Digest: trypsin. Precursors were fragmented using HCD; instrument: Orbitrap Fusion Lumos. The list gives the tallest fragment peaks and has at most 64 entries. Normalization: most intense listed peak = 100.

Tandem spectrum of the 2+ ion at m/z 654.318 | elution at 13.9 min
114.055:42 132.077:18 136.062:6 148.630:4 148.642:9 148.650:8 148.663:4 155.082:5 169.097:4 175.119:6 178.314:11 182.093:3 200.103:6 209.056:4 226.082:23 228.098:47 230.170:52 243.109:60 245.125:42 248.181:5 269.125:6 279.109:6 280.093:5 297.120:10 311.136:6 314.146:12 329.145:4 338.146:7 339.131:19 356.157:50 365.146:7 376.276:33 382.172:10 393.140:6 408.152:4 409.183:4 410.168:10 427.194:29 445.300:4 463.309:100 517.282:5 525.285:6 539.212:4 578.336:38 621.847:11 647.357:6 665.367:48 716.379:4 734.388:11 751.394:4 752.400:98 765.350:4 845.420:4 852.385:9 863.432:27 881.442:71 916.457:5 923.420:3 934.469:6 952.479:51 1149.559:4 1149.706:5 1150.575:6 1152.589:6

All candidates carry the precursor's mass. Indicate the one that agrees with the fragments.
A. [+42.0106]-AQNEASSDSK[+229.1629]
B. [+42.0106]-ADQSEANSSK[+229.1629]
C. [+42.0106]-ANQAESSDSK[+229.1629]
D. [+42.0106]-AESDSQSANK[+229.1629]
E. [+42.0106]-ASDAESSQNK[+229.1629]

[+42.0106]-ANQAESSDSK[+229.1629], choice C. Compare the matched b and y ions: 8 for A, 3 for B, 11 for C, 2 for D and 2 for E.

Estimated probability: 99%
Explained peaks: b1 114.055; a2 200.103; b2 228.098; tag ion 230.170; internal NQ 243.109; internal QAE-H2O 311.136; internal NQA 314.146; internal QAE 329.145; b3-H2O 338.146; b3-NH3 339.131; b3 356.157; y1 376.276; b4-H2O 409.183; b4-NH3 410.168; b4 427.194; y2-H2O 445.300; y2 463.309; b5-NH3 539.212; y3 578.336; y4-H2O 647.357; y4 665.367; y5-H2O 734.388; y5 752.400; y6-H2O 863.432; y6 881.442; y7-H2O 934.469; y7 952.479